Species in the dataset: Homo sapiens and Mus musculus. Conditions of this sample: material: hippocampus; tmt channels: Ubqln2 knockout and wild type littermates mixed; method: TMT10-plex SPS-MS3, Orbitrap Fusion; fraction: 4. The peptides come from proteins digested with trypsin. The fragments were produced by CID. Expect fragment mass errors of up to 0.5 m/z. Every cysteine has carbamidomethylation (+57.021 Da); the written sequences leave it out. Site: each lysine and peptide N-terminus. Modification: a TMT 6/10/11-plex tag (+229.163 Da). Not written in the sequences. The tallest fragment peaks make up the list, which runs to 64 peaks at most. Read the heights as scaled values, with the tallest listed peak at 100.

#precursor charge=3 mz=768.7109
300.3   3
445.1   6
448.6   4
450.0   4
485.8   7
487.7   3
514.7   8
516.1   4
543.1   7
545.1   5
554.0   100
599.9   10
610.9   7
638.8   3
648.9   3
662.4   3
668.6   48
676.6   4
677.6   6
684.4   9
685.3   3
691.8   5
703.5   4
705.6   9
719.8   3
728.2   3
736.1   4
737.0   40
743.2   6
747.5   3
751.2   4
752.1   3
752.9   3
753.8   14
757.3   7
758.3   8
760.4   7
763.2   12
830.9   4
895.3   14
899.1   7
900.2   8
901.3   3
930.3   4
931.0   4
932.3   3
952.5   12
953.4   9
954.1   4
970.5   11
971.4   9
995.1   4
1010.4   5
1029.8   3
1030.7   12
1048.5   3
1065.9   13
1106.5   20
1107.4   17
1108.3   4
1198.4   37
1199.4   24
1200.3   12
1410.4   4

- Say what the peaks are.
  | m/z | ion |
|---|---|
| 445.1 | y4 |
| 516.1 | y5 |
| 554.0 | y12^2 |
| 599.9 | b10^2 |
| 610.9 | y13^2 |
| 684.4 | y7 |
| 703.5 | y16^2 |
| 705.6 | b13^2 |
| 753.8 | b14^2 |
| 895.3 | y9 or b17^2 |
| 952.5 | y10 |
| 970.5 | b7 |
| 971.4 | b7 isotope |
| 1010.4 | b8-NH3 |
| 1065.9 | b21^2 |
| 1106.5 | y12 |
| 1107.4 | y12 isotope |
| 1198.4 | b10 |
| 1199.4 | b10 isotope |

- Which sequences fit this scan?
  DPQDDVAGGNPGGPNPAAQAAR
ID confidence: 0.99
Lower-ranked matches: nothing close